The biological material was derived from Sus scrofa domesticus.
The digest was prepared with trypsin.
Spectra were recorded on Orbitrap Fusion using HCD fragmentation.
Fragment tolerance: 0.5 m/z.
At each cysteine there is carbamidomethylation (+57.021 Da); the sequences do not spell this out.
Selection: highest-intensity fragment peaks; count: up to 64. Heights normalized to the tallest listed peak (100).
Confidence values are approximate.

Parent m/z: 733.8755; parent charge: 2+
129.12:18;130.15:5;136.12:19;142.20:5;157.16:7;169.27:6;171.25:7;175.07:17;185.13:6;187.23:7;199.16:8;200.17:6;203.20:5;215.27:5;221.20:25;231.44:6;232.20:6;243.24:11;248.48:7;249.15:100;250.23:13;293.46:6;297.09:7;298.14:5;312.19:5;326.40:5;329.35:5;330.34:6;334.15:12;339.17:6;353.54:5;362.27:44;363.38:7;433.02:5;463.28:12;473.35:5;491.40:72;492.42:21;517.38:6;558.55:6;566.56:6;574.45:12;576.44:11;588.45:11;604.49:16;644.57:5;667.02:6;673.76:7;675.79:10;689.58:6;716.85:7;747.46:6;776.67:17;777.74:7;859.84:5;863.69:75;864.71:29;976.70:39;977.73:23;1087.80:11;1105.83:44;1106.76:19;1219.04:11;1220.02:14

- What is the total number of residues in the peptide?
  13 amino acid residues.

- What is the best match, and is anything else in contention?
  #1 [Gln->pyro-Glu]-QHIEISTTGWVGR (confidence 99%)

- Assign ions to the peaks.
  b2 = 249.15, y8 = 863.69, b4 = 491.40, b3 = 362.27, y10 = 1105.83, y9 = 976.70, y8+i = 864.71, a2 = 221.20, y9+i = 977.73, b4+i = 492.42, y10+i = 1106.76, y7 = 776.67, y1 = 175.07, b5 = 604.49, a4 = 463.28, y5 = 574.45, a3 = 334.15, y11 = 1219.04, a5 = 576.44, y10-H2O = 1087.80, y6 = 675.79, y7+i = 777.74, b3+i = 363.38, y4 = 517.38, b2-H2O = 231.44, b4-H2O = 473.35, y2-NH3 = 215.27

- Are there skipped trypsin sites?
  None.